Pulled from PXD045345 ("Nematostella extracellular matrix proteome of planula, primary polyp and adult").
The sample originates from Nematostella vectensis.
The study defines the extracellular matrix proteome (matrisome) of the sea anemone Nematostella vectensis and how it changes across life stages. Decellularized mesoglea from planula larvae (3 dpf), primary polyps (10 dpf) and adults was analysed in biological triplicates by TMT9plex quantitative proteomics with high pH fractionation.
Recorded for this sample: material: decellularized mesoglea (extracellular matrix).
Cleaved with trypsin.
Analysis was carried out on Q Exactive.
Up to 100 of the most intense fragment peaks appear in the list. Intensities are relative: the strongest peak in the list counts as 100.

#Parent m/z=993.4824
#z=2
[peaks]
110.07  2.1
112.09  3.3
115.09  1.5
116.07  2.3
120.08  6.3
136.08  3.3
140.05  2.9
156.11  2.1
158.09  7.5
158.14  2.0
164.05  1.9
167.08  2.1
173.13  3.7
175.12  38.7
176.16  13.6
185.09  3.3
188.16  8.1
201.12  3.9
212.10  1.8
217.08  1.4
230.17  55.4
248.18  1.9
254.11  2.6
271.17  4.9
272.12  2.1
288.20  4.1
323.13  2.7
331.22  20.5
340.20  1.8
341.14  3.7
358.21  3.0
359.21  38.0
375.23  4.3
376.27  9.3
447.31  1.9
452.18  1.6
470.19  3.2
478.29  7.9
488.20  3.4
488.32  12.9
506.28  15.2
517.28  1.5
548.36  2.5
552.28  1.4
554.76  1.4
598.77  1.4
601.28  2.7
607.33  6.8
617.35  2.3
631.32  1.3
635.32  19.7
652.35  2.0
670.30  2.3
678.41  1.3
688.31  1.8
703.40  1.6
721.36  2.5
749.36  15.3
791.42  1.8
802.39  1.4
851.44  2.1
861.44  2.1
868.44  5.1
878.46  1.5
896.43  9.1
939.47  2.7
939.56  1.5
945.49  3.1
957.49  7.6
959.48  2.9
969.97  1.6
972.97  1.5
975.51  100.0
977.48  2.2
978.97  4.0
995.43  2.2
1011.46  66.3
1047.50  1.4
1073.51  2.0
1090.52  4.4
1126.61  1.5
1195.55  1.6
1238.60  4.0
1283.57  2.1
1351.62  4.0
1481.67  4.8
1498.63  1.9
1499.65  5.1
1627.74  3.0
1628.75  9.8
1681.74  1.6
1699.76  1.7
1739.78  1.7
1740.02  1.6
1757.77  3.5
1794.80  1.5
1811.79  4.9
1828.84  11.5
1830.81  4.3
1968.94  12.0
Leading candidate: [TMT6plex]-EFENFDPSSSELSLR
Reliability: 99%
Other possibilities: none in contention
Modified residues: a TMT 6/10/11-plex tag on the N-terminus; Elemental formula: C84[13C]4H133N20[15N]O31; Mass error: -3.9 ppm; Share of listed intensity explained: 74%; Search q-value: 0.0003; Source protein: DUF885 domain-containing protein (NEMVEDRAFT_v1g216394, A7SRP1); Species: Nematostella vectensis; Observed mass: 1984.950 Da
Peak labels: y1 175.12 | y2 288.20 | y3 375.23 | y4 488.32 | y5 617.35 | y7 791.42 | y8 878.46 | y9 975.51 | y10 1090.52 | y12 1351.62 | y14 1627.74 | b1 359.21 | b2 506.28 | b3 635.32 | b4 749.36 | b5 896.43 | b6 1011.46 | b8 1195.55 | b11 1498.63 | y1-NH3 158.09 | y2-NH3 271.17 | y3-NH3 358.21 | y8-NH3 861.44 | y9-H2O 957.49 | y10-NH3 1073.51 | b13-NH3 1681.74 | b14-NH3 1794.80 | a1 331.22 | a2 478.29 | a3 607.33 | a4 721.36 | a5 868.44 | internal-PS-H2O 167.08 | internal-LS-CO 173.13 | internal-PS 185.09 | internal-LS 201.12 | internal-SE 217.08 | internal-PSS-H2O 254.11 | internal-PSS 272.12 | internal-PSSSE 488.20 | internal-PSSSEL 601.28 | imm R-NH3 112.09 | imm F 120.08 | cleaved tag 230.17